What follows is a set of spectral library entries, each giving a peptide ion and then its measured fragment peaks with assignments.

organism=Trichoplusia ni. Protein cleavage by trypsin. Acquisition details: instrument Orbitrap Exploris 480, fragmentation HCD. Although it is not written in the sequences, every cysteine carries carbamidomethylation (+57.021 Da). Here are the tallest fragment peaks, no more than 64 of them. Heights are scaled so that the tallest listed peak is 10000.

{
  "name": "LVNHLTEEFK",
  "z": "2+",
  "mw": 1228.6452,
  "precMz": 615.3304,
  "peak_mz": [120.082, 129.103, 130.087, 147.114, 185.166, 186.089, 210.027, 213.161, 224.116, 235.084, 251.152, 252.111, 276.173, 277.157, 294.183, 327.205, 351.181, 360.143, 365.196, 379.175, 405.217, 423.226, 436.269, 452.234, 464.265, 466.244, 473.227, 483.226, 491.740, 492.233, 500.745, 509.257, 509.302, 532.328, 541.274, 549.356, 550.282, 552.271, 558.790, 577.352, 595.287, 606.824, 610.286, 653.320, 660.384, 678.399, 696.339, 707.309, 724.334, 757.357, 766.404, 789.431, 807.445, 823.404, 871.403, 903.463, 908.492, 918.480, 919.461, 931.456, 936.486, 982.470, 1000.489, 1017.507],
  "rel_int": [6372, 6226, 4690, 7026, 10000, 581, 822, 3684, 1171, 1610, 1312, 3977, 876, 493, 8501, 862, 714, 898, 2107, 577, 1345, 1509, 2827, 3696, 2374, 717, 603, 1154, 655, 1239, 2368, 5186, 578, 580, 660, 1304, 1163, 1157, 1805, 2201, 1117, 1193, 1298, 5293, 602, 865, 594, 584, 2391, 769, 6431, 929, 1658, 905, 876, 4062, 497, 527, 716, 728, 3652, 571, 962, 5532],
  "label": ["Imm-F", "y_1-18", "y_1-17", "y_1", "a_2", "", "", "b_2", "internal-NH-28", "", "internal-HL", "internal-NH", "y_2-18", "y_2-17", "y_2", "b_3", "internal-VNH", "internal-TEE", "internal-NHL", "", "y_3-18", "y_3", "a_4", "y_7(2+)", "b_4", "internal-NHLT", "internal-LTEE", "", "", "", "y_8-17(2+)", "y_8(2+)", "", "", "", "a_5", "y_9-17(2+)", "y_4", "y_9(2+)", "b_5", "", "p-17(2+)", "", "y_5", "b_6-18", "b_6", "", "", "", "", "y_6", "b_7-18", "b_7", "", "", "y_7", "a_8", "b_8-18", "b_8-17", "", "b_8", "", "y_8-17", "y_8"]
}
Confidence in the match: very strong

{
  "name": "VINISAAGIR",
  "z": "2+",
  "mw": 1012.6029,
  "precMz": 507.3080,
  "peak_mz": [128.947, 136.077, 137.270, 175.120, 185.166, 185.176, 189.857, 200.141, 213.161, 228.136, 317.147, 327.206, 397.890, 487.303, 499.302, 544.290, 545.664, 574.335, 612.390, 668.979, 687.421, 801.463, 844.478, 914.552, 915.541],
  "rel_int": [585, 1342, 516, 1781, 7595, 629, 709, 962, 2347, 1248, 675, 2377, 706, 1233, 891, 1802, 583, 7700, 857, 598, 2151, 10000, 876, 1091, 659],
  "label": ["", "", "", "y_1", "a_2", "", "", "internal-IN-28", "b_2", "internal-IN", "", "b_3", "", "y_5", "", "", "", "y_6", "", "", "y_7", "y_8", "", "y_9", ""]
}
Confidence in the match: very strong

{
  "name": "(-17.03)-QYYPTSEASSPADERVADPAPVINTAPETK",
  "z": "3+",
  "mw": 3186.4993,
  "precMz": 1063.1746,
  "peak_mz": [136.076, 169.134, 171.114, 181.099, 197.130, 199.109, 227.104, 248.162, 250.120, 268.131, 325.466, 351.171, 387.192, 397.175, 410.175, 415.185, 474.259, 486.224, 535.302, 545.295, 555.244, 571.286, 573.259, 632.950, 636.270, 646.344, 705.291, 757.343, 757.855, 760.387, 841.396, 854.408, 873.473, 904.488, 911.792, 917.466, 942.435, 1028.477, 1046.045, 1069.597, 1089.567, 1090.066, 1099.512, 1133.079, 1133.575, 1168.598, 1169.094, 1188.584, 1228.547, 1233.121, 1237.683, 1267.613, 1276.632, 1277.131, 1315.596, 1327.658, 1375.684, 1416.645, 1792.891, 2076.008, 2091.959, 2125.920, 2191.164, 2314.713],
  "rel_int": [6396, 1216, 3062, 1786, 1157, 4541, 941, 2036, 1200, 2771, 776, 800, 916, 3259, 904, 2374, 9722, 2017, 1636, 1970, 1130, 1902, 845, 851, 2030, 1193, 1245, 1700, 1021, 2291, 1243, 2258, 1433, 2081, 1216, 1599, 928, 2766, 5176, 3853, 2098, 3289, 2468, 2737, 5425, 3816, 6138, 875, 1440, 1249, 10000, 966, 1172, 4102, 2228, 2020, 1110, 1089, 953, 1118, 974, 956, 859, 919],
  "label": ["Imm-Y", "internal-PV-28", "internal-VA", "internal-PT-18", "internal-PV", "internal-PT", "internal-PE", "y_2", "", "", "", "", "", "", "a_3", "internal-PTSE", "y_4", "internal-PTSEA", "y_10(2+)", "y_5", "", "", "internal-PTSEAS", "", "b_5", "y_6", "b_6-18", "", "", "y_7", "", "", "y_8", "y_17(2+)", "", "y_27(3+)", "", "", "y_20(2+)", "y_10", "y_21(2+)", "y_21(2+) iso1", "", "y_22(2+)", "y_22(2+) iso1", "y_23(2+)", "y_23(2+) iso1", "", "", "y_24(2+)", "y_12", "", "y_25(2+)", "", "", "", "y_27(2+)", "", "", "", "", "", "", ""]
}
Confidence in the match: very strong

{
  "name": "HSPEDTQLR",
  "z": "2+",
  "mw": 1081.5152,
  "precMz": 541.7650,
  "peak_mz": [129.103, 130.264, 136.077, 147.114, 152.083, 156.974, 175.120, 179.094, 180.078, 195.089, 197.105, 197.510, 199.769, 225.099, 232.819, 392.134, 409.656, 430.222, 454.034, 517.312, 532.763, 632.341, 761.387, 823.376, 841.414, 858.437, 945.471, 955.459],
  "rel_int": [741, 343, 985, 527, 450, 374, 542, 462, 837, 716, 2534, 448, 362, 6865, 336, 373, 417, 453, 414, 2415, 3430, 632, 590, 600, 475, 10000, 3276, 1787],
  "label": ["", "", "", "", "", "", "y_1", "", "", "", "a_2", "", "", "b_2", "", "", "", "", "", "y_4", "p-18(2+)", "y_5", "y_6", "", "y_7-17", "y_7", "y_8", ""]
}
Confidence in the match: very strong